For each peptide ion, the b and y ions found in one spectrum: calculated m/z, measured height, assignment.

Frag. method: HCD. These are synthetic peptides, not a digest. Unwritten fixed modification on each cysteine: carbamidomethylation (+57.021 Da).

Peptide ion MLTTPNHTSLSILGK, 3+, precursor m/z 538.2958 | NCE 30
147.113 [9] "y1",
204.134 [23] "y2",
245.132 [25] "b2",
317.218 [15] "y3",
346.180 [3] "b3",
430.302 [2] "y4",
478.282 [11] "y9++",
517.334 [4] "y5",
535.304 [7] "y10++",
583.830 [100] "y11++",
630.419 [3] "y6",
634.354 [25] "y12++",
684.878 [51] "y13++",
717.451 [11] "y7",
741.420 [29] "y14++",
818.498 [16] "y8",
955.557 [9] "y9",
1069.600 [2] "y10",
1166.653 [14] "y11"

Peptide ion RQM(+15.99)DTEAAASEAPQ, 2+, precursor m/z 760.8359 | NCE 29
147.076 [7] "y1",
244.129 [100] "y2",
285.167 [1] "b2",
315.166 [9] "y3",
424.682 [3] "b7++",
432.202 [1] "b3",
444.209 [1] "y4",
460.201 [8] "b8++",
495.719 [5] "b9++",
531.241 [1] "y5",
539.235 [2] "b10++",
547.229 [2] "b4",
602.278 [1] "y6",
603.756 [1] "b11++",
639.275 [1] "b12++",
648.277 [1] "b5",
673.315 [1] "y7",
687.801 [1] "b13++",
777.320 [2] "b6",
848.357 [3] "b7",
919.394 [4] "b8",
990.431 [5] "b9",
1077.463 [2] "b10",
1206.505 [9] "b11",
1277.543 [32] "b12"

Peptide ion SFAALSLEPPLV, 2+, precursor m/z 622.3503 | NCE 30
118.086 [5] "y1",
231.170 [2] "y2",
235.108 [12] "b2",
306.145 [20] "b3",
328.223 [13] "y3",
377.182 [14] "b4",
425.276 [100] "y4",
490.266 [7] "b5",
554.318 [2] "y5",
577.298 [4] "b6",
690.382 [2] "b7",
754.435 [1] "y7",
819.425 [9] "b8",
916.477 [3] "b9",
1013.530 [2] "b10"

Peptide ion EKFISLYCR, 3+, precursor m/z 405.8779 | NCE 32
175.119 [41] "y1",
249.610 [8] "y3++",
258.145 [10] "b2",
335.150 [45] "y2",
405.213 [23] "b3",
498.213 [100] "y3",
518.297 [5] "b4",
605.329 [7] "b5",
611.297 [24] "y4",
698.329 [10] "y5"

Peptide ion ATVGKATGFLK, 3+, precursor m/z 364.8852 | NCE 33
147.113 [75] "y1",
173.092 [37] "b2",
260.197 [62] "y2",
382.737 [18] "y7++",
407.265 [5] "y3",
411.248 [26] "y8++",
460.782 [12] "y9++",
464.287 [26] "y4",
565.334 [38] "y5",
636.372 [100] "y6",
764.466 [13] "y7",
821.488 [55] "y8"

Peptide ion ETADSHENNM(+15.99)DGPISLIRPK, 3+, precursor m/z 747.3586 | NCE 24
147.113 [4] "y1",
231.098 [18] "b2",
244.166 [23] "y2",
313.721 [2] "y5++",
357.237 [8] "y6++",
400.267 [20] "y3",
417.162 [5] "b4",
462.305 [55] "y8++",
490.816 [81] "y9++",
499.694 [4] "b9++",
513.351 [34] "y4",
548.330 [7] "y10++",
573.212 [5] "b10++",
621.847 [10] "y11++",
626.435 [24] "y5",
630.725 [6] "b11++",
641.253 [6] "b6",
659.236 [19] "b12++",
678.869 [7] "y12++",
707.762 [8] "b13++",
713.467 [100] "y6",
735.890 [9] "y13++",
764.304 [9] "b14++",
770.295 [6] "b7",
800.412 [14] "y14++",
807.820 [6] "b15++",
826.551 [15] "y7",
868.941 [16] "y15++",
884.338 [3] "b8",
912.457 [16] "y16++",
923.604 [36] "y8",
969.971 [19] "y17++",
980.625 [19] "y9",
998.381 [6] "b9",
998.955 [19] "b18++",
1005.489 [45] "y18++",
1056.013 [3] "y19++",
1095.652 [12] "y10",
1145.416 [5] "b10",
1260.443 [23] "b11",
1317.465 [20] "b12"

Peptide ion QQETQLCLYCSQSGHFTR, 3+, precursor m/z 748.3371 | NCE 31
175.119 [16] "y1",
257.124 [15] "b2",
276.167 [20] "y2",
352.677 [5] "y6++",
386.167 [5] "b3",
423.235 [33] "y3",
460.223 [16] "y8++",
540.238 [31] "y9++",
560.294 [17] "y4",
615.273 [6] "b5",
617.315 [34] "y5",
621.770 [42] "y10++",
678.312 [23] "y11++",
704.347 [52] "y6",
728.357 [5] "b6",
758.327 [51] "y12++",
814.869 [40] "y13++",
832.406 [34] "y7",
878.898 [12] "y14++",
888.388 [5] "b7",
919.438 [91] "y8",
929.422 [7] "y15++",
993.943 [5] "y16++",
1079.469 [100] "y9",
1242.532 [68] "y10",
1355.616 [30] "y11",
1515.647 [6] "y12"

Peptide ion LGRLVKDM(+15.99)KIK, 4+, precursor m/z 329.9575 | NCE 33
147.113 [62] "y1",
171.113 [2] "b2",
194.650 [2] "y3++",
260.197 [37] "y2",
268.167 [9] "y4++",
327.214 [100] "b3",
334.234 [2] "b6++",
388.292 [20] "y3",
389.728 [5] "y6++",
391.748 [13] "b7++",
401.913 [27] "y10+++",
439.262 [3] "y7++",
440.298 [5] "b4",
529.313 [9] "b9++",
535.327 [8] "y4",
539.366 [8] "b5",
650.354 [15] "y5",
778.449 [6] "y6",
782.488 [5] "b7"

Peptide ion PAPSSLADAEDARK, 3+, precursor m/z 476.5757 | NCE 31
147.113 [12] "y1",
169.097 [40] "b2",
187.629 [2] "y3++",
245.143 [3] "y4++",
303.214 [2] "y2",
309.664 [2] "y5++",
345.182 [17] "y6++",
353.182 [2] "b4",
374.251 [28] "y3",
402.696 [9] "y7++",
438.215 [12] "y8++",
440.214 [13] "b5",
489.278 [23] "y4",
494.757 [5] "y9++",
538.273 [16] "y10++",
553.298 [12] "b6",
581.789 [25] "y11++",
618.321 [25] "y5",
624.335 [3] "b7",
630.315 [100] "y12++",
641.307 [2] "b13++",
665.833 [18] "y13++",
689.358 [30] "y6",
739.362 [8] "b8",
804.385 [39] "y7",
875.422 [36] "y8",
988.506 [8] "y9",
1075.538 [11] "y10",
1162.570 [11] "y11"

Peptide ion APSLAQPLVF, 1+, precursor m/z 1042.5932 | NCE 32
169.097 [12] "b2",
256.129 [28] "b3",
265.155 [23] "y2",
369.213 [83] "b4",
378.239 [3] "y3",
440.250 [67] "b5",
475.292 [58] "y4",
568.309 [100] "b6",
603.350 [9] "y5",
665.362 [9] "b7",
778.446 [22] "b8",
877.514 [19] "b9"

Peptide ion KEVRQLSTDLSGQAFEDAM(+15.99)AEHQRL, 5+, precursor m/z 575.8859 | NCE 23
132.102 [19] "y1",
438.905 [3] "b12+++",
454.875 [27] "y11+++",
478.554 [10] "y12+++",
481.591 [7] "b13+++",
486.240 [6] "y8++",
505.270 [12] "b14+++",
521.240 [6] "y13+++",
529.285 [37] "b9++",
543.753 [34] "y9++",
585.828 [57] "b10++",
608.275 [84] "y10++",
629.344 [53] "b11++",
657.854 [34] "b12++",
681.809 [100] "y11++",
717.328 [79] "y12++",
721.884 [59] "b13++",
753.400 [5] "y6",
757.402 [48] "b14++",
781.357 [5] "y13++",
830.936 [6] "b15++"